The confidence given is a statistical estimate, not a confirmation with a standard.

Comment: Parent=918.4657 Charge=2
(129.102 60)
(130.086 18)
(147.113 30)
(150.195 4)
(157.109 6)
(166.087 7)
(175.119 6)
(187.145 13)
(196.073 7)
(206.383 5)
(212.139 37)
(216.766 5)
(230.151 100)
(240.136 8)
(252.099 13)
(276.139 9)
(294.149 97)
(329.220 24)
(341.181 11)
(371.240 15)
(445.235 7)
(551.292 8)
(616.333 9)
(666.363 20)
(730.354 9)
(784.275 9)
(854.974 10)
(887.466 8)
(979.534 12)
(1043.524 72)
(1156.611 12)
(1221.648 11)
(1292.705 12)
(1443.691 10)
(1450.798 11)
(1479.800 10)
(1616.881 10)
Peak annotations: y2-CH4SO at 230.151, y2 at 294.149, b9 at 1043.524, y1-H2O at 129.102, y1 at 147.113, y3-CH4SO at 329.220, y1-NH3 at 130.086, b3 at 371.240, a2 at 187.145, b10 at 1156.611, b11-CH4SO at 1221.648, b13 at 1443.691, y2-H2O at 276.139, y6-CH4SO at 616.333, b6 at 730.354, y5 at 551.292
Best match: TIRPM(+15.99)DIEAIEASVM(+15.99)K, 0.99
Formula: C77H134N20O27S2
Calculated monoisotopic mass: 1834.9169 Da
Error: -0.0 ppm
Source protein: Pyruvate dehydrogenase E1 component subunit beta, mitochondrial (Pdhb, Q9D051)
Organism: Mus musculus
Measured neutral mass: 1834.917 Da

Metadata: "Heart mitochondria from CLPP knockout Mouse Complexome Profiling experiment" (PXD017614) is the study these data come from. Sample from Mus musculus. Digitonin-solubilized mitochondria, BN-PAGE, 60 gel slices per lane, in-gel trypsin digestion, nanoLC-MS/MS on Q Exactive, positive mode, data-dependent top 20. Sample conditions: material: heart mitochondria; extract: digitonin, BN-PAGE gel slices. enzyme=trypsin. MS/MS acquired on Q Exactive. Peaks come from MaxQuant's processed lists, in which most multiply charged fragments are given as 1+.